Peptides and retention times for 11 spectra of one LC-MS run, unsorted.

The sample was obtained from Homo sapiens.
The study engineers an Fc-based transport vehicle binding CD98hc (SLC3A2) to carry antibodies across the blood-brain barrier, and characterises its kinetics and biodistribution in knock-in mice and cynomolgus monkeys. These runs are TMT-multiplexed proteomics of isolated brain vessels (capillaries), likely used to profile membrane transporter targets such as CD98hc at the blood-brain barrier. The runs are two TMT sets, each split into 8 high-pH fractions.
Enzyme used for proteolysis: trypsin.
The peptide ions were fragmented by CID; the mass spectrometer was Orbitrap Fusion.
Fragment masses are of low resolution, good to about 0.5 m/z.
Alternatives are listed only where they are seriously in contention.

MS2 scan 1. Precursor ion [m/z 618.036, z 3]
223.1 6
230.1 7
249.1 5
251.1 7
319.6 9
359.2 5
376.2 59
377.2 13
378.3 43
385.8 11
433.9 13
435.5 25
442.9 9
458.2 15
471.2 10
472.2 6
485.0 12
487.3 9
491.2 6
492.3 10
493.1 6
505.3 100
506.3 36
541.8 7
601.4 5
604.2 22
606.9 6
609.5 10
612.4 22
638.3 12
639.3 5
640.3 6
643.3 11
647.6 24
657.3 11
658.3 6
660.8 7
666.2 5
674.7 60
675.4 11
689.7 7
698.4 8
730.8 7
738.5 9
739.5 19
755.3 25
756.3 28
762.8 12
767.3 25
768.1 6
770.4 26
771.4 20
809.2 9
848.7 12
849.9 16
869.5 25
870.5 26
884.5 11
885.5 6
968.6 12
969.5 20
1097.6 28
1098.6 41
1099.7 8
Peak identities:
376.2 → y1
505.3 → y2
378.3 → y4(2+)
884.5 → y5
442.9 → y5(2+)
492.3 → y6(2+)
541.8 → y7(2+)
698.4 → y10(2+)
458.2 → b2
657.3 → b4
770.4 → b5
869.5 → b6
435.5 → b6(2+)
968.6 → b7
485.0 → b7(2+)
1097.6 → b8
674.7 → b10(2+)
359.2 → y1-17
487.3 → y2-18
640.3 → b4-17
755.3 → y4 or y11(2+)
377.2 → y1 M+1
506.3 → y2 M+1
658.3 → b4 M+1
885.5 → y5 M+1
Match: [TMT6plex]-LDQALVVEHIEK[TMT6plex] (prob. 99%)
RT (min): 105.9

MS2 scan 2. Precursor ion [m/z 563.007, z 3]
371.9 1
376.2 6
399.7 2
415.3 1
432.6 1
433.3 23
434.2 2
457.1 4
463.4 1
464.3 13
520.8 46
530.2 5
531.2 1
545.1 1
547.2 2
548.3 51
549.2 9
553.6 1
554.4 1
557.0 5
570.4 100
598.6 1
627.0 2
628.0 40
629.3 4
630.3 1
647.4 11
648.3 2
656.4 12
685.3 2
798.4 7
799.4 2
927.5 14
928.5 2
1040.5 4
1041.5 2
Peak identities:
376.2 → y1
433.3 → y2
548.3 → y3
647.4 → y4
685.3 → b5
798.4 → b6
399.7 → b6(2+)
927.5 → b7
464.3 → b7(2+)
1040.5 → b8
520.8 → b8(2+)
570.4 → b9(2+)
628.0 → b10(2+)
656.4 → b11(2+)
629.3 → y4-18
557.0 → prec-18(3+)
434.2 → y2 M+1
549.2 → y3 M+1
630.3 → y4-18 M+1
648.3 → y4 M+1
799.4 → b6 M+1
928.5 → b7 M+1
Match: [TMT6plex]-VDAIGLELVDGK[TMT6plex] (prob. 99%)
RT (min): 154.3

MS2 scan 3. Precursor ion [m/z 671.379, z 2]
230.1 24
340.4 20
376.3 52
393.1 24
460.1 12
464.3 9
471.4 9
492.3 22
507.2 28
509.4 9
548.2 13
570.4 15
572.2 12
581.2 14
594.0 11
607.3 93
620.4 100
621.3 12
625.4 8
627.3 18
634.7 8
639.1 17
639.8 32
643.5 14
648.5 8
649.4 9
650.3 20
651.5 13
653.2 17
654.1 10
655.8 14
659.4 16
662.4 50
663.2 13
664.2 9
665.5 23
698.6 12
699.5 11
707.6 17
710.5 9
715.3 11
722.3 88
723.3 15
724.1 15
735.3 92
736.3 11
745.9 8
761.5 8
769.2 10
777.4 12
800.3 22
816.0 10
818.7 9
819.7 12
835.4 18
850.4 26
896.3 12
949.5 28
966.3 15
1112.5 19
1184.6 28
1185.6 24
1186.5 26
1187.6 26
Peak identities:
376.3 → y1
507.2 → y2
620.4 → y3
735.3 → y4
850.4 → y5
949.5 → y6
393.1 → b1
492.3 → b2
607.3 → b3
722.3 → b4
835.4 → b5
464.3 → a2
662.4 → prec-18(2+)
621.3 → y3 M+1
723.3 → b4 M+1
736.3 → y4 M+1
Match: [TMT6plex]-YVDDIMK[TMT6plex] (prob. 99%)
RT (min): 84.9

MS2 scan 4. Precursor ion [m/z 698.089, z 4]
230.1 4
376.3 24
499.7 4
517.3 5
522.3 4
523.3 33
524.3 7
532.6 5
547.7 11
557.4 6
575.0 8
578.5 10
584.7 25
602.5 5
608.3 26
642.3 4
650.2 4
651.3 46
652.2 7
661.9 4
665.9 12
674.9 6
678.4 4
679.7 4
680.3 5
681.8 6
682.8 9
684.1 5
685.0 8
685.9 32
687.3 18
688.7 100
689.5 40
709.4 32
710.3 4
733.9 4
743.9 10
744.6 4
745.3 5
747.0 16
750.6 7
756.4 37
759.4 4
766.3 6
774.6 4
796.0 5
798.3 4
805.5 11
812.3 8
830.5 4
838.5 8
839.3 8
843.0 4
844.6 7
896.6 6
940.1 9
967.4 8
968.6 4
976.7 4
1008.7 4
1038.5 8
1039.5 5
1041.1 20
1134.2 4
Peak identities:
376.3 → y1
523.3 → y2
709.4 → y3
838.5 → y4
967.4 → y5
1038.5 → y6
896.6 → y12(2+)
940.1 → y13(2+)
1008.7 → y14(2+)
687.3 → b4
678.4 → b10(2+)
743.9 → b11(2+)
812.3 → b12(2+)
584.7 → b13(3+)
608.3 → b14(3+)
976.7 → b15(2+)
651.3 → b15(3+)
1041.1 → b16(2+)
1134.2 → b17(2+)
805.5 → b18(3+)
756.4 → b17(3+) or b5-18
524.3 → y2 M+1
710.3 → y3 M+1
968.6 → y5 M+1
1039.5 → y6 M+1
Match: [TMT6plex]-SQLESHSDQNMHQAEEWFK[TMT6plex] (prob. 99%)
RT (min): 69.9

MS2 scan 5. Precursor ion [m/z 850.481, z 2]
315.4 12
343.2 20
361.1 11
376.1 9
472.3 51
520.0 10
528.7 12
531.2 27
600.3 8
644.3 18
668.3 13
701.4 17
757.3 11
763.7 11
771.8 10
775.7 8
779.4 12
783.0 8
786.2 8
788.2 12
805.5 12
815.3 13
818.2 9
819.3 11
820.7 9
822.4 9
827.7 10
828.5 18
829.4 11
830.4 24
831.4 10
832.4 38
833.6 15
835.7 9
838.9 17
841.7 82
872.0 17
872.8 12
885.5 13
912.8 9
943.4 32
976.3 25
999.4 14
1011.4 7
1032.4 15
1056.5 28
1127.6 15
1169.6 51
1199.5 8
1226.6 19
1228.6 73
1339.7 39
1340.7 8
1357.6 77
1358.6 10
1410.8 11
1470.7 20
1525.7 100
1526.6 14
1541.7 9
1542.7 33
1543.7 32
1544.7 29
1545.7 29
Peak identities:
361.1 → y3
531.2 → y5
644.3 → y6
757.3 → y7
885.5 → y8
999.4 → y9
1127.6 → y10
1228.6 → y11
1357.6 → y12
343.2 → b1
472.3 → b2
701.4 → b4
815.3 → b5
943.4 → b6
1056.5 → b7
1169.6 → b8
1226.6 → b9
1339.7 → b10
1410.8 → b11
1525.7 → b12
841.7 → prec-18(2+)
1340.7 → b10 M+1
1358.6 → y12 M+1
1526.6 → b12 M+1
Match: [TMT6plex]-IETQNQLLGIADR (prob. 99%)
RT (min): 104.1

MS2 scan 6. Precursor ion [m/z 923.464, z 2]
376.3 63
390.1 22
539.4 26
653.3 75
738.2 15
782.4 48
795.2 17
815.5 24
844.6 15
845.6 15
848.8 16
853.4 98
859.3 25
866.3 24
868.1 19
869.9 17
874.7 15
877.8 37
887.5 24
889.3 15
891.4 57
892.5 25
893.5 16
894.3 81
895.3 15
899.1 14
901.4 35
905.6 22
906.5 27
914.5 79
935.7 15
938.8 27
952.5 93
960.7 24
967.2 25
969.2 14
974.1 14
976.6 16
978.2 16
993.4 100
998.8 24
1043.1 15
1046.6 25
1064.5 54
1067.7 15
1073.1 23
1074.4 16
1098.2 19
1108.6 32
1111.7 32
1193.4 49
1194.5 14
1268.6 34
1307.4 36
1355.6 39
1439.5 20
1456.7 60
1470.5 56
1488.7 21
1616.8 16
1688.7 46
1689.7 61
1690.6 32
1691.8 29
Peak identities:
376.3 → y1
539.4 → y2
653.3 → y3
782.4 → y4
853.4 → y5
952.5 → y6
1108.6 → y8
1268.6 → y9
1355.6 → y10
1456.7 → y11
390.1 → b1
738.2 → b4
795.2 → b5
894.3 → b6
993.4 → b7
1064.5 → b8
1193.4 → b9
1307.4 → b10
1470.5 → b11
866.3 → a6
914.5 → prec-18(2+)
895.3 → b6 M+1
1194.5 → b9 M+1
Match: [TMT6plex]-C[Carbamidomethyl]TSC[Carbamidomethyl]GVVAENYK[TMT6plex] (prob. 99%)
RT (min): 46.9

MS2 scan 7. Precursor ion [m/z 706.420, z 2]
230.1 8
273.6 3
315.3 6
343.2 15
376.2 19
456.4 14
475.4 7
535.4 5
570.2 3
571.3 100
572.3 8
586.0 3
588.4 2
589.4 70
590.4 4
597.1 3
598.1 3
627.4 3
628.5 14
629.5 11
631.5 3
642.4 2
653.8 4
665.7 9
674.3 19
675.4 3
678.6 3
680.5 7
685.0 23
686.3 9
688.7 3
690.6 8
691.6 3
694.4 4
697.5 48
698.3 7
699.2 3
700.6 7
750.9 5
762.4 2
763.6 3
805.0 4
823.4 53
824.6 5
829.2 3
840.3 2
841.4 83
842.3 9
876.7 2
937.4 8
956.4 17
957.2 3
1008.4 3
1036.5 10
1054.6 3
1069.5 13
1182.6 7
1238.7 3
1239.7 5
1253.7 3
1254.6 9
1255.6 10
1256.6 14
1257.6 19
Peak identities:
376.2 → y1
475.4 → y2
589.4 → y3
841.4 → y5
956.4 → y6
1069.5 → y7
535.4 → y7(2+)
343.2 → b1
456.4 → b2
571.3 → b3
823.4 → b5
937.4 → b6
1036.5 → b7
315.3 → a1
697.5 → prec-18(2+)
590.4 → y3 M+1
824.6 → b5 M+1
842.3 → y5 M+1
957.2 → y6 M+1
Match: [TMT6plex]-LLDHDNVK[TMT6plex] (prob. 99%)
RT (min): 45.1

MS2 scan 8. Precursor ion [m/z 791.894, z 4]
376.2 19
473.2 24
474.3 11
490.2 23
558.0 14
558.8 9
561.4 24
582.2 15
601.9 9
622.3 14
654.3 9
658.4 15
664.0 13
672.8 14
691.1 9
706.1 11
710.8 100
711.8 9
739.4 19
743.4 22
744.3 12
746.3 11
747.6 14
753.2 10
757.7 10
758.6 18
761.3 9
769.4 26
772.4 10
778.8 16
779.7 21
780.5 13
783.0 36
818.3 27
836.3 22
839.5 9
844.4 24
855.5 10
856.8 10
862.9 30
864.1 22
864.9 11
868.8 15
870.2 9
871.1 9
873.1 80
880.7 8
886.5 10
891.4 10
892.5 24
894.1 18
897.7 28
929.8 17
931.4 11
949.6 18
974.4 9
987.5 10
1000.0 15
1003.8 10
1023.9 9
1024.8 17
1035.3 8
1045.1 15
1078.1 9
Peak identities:
376.2 → y1
490.2 → y2
561.4 → y3
746.3 → y5
844.4 → y13(2+)
873.1 → y14(2+)
929.8 → y15(2+)
949.6 → b7
710.8 → b11(2+)
739.4 → b12(2+)
783.0 → b13(2+)
1078.1 → b18(2+)
Match: [TMT6plex]-GTYEVGLEDNIGSNTEVFTYNAANK[TMT6plex] (prob. 90%)
RT (min): 173.6

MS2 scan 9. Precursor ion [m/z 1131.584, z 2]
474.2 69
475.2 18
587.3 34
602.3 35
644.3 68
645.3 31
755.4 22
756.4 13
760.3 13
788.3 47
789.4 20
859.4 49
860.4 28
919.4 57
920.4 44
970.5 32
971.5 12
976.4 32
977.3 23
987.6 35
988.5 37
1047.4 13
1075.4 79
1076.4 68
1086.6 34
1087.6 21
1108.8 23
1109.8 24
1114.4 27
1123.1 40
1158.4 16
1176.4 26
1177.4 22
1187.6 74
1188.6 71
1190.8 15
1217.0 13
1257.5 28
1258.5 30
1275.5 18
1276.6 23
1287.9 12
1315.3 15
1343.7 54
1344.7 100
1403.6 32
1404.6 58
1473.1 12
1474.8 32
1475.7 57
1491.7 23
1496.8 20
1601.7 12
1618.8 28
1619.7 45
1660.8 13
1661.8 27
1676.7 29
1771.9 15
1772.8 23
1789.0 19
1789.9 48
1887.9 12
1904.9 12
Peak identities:
587.3 → y4
644.3 → y5
859.4 → y7
987.6 → y8
1086.6 → y9
1187.6 → y10
1343.7 → y12
1474.8 → y13
1660.8 → y14
1789.0 → y15
474.2 → b2
602.3 → b3
788.3 → b4
919.4 → b5
976.4 → b6
1075.4 → b7
1176.4 → b8
1275.5 → b9
1403.6 → b10
1618.8 → b12
1772.8 → b14
755.4 → y6-17
1771.9 → y15-17
1158.4 → b8-18
1257.5 → b9-18
1258.5 → b9-17
1601.7 → b12-17
760.3 → a4
1047.4 → a7
475.2 → b2 M+1
645.3 → y5 M+1
756.4 → y6-17 M+1
789.4 → b4 M+1
860.4 → y7 M+1
977.3 → b6 M+1
1076.4 → b7 M+1
1087.6 → y9 M+1
1177.4 → b8 M+1
Match: [TMT6plex]-EDQWMGVTVQSQGPGGK[TMT6plex] (prob. 99%)
RT (min): 94.6

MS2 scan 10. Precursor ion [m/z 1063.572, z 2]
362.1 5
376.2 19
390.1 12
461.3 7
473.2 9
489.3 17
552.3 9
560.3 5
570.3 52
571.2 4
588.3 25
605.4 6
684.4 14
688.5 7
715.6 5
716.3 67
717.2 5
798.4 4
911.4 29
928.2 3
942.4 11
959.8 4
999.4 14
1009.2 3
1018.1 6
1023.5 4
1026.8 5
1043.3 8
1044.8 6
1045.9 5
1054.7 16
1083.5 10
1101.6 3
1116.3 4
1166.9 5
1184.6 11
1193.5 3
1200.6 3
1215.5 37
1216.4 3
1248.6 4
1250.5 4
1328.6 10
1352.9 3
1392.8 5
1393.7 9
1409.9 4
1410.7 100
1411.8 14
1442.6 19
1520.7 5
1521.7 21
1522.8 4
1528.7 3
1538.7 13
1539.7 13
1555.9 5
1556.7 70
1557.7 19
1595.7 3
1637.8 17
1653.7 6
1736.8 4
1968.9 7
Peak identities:
376.2 → y1
473.2 → y2
570.3 → y3
684.4 → y4
798.4 → y5
911.4 → y6
1083.5 → y8
1184.6 → y9
1410.7 → y11
1637.8 → y13
1736.8 → y14
390.1 → b1
489.3 → b2
588.3 → b3
716.3 → b4
942.4 → b6
1043.3 → b7
1215.5 → b9
1328.6 → b10
1442.6 → b11
1556.7 → b12
1653.7 → b13
552.3 → y3-18
1392.8 → y11-18
1393.7 → y11-17
1520.7 → y12-18
1521.7 → y12-17
362.1 → a1
461.3 → a2
560.3 → a3
688.5 → a4
1528.7 → a12
1538.7 → y12 or b12-18
1054.7 → prec-18(2+)
717.2 → b4 M+1
1216.4 → b9 M+1
1411.8 → y11 M+1
1522.8 → y12-17 M+1
1557.7 → b12 M+1
Match: [TMT6plex]-C[Carbamidomethyl]VVQPETGDLNNPPK[TMT6plex] (prob. 99%)
RT (min): 67.3

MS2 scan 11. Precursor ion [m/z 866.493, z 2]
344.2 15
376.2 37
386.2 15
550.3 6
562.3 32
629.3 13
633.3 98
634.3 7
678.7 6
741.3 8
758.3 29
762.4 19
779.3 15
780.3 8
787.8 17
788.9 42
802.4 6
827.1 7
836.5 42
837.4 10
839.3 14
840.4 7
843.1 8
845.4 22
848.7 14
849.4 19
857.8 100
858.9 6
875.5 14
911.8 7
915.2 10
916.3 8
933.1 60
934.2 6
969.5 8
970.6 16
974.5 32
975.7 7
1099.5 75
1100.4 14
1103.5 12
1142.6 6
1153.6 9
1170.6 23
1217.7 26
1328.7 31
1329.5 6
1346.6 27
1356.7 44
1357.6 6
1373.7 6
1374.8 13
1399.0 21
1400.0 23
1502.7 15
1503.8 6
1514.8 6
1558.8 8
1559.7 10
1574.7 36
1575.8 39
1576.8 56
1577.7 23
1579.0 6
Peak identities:
376.2 → y1
562.3 → y2
633.3 → y3
762.4 → y4
875.5 → y5
974.5 → y6
1103.5 → y7
1217.7 → y8
1346.6 → y9
386.2 → b1
629.3 → b3
758.3 → b4
970.6 → b6
1099.5 → b7
550.3 → b7(2+)
1170.6 → b8
1356.7 → b9
741.3 → b4-17
1153.6 → b8-17
1142.6 → a8
1328.7 → a9 or y9-18
857.8 → prec-18(2+)
634.3 → y3 M+1
975.7 → y6 M+1
1100.4 → b7 M+1
1357.6 → b9 M+1
Match: [TMT6plex]-RENEVLEAWK[TMT6plex] (prob. 99%)
RT (min): 66.0